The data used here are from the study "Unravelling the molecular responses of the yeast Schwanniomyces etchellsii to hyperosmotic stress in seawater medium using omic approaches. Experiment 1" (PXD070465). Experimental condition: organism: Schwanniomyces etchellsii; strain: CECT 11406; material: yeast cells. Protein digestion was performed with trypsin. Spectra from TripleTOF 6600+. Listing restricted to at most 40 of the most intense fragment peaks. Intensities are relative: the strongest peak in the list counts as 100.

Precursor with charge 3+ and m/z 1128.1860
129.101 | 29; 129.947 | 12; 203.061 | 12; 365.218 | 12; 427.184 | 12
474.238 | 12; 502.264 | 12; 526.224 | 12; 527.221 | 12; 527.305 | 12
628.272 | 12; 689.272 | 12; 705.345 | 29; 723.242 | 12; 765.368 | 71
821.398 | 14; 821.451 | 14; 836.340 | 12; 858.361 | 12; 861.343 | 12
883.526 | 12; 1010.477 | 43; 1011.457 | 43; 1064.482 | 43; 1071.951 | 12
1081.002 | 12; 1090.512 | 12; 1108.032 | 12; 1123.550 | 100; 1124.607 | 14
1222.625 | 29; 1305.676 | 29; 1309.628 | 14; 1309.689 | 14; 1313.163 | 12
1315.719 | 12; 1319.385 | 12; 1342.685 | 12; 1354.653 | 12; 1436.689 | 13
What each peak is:
365.218 → y3 +FAK
765.368 → y7
1010.477 → y9 +NM
1123.550 → y10 +I
1222.625 → y11 +V
1309.628 → y12 +S
1354.653 → y23^2+
1064.482 → b9
1305.676 → b11 +KI
129.101 → y1-18
1071.951 → b18-18^2+
Best candidate: LMDIDSEFLKIDDMEYDSVINMPSSEFAK (highly likely, 90%)
PTMs: none
Elemental formula: C148H228N32O52S3
Precursor mass error: +0.6 ppm
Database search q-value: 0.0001
Order not shown by the fragments: L1-S6, E7-L9, K10-I11, D12-D17, N21-M22, P23-E26, F27-K29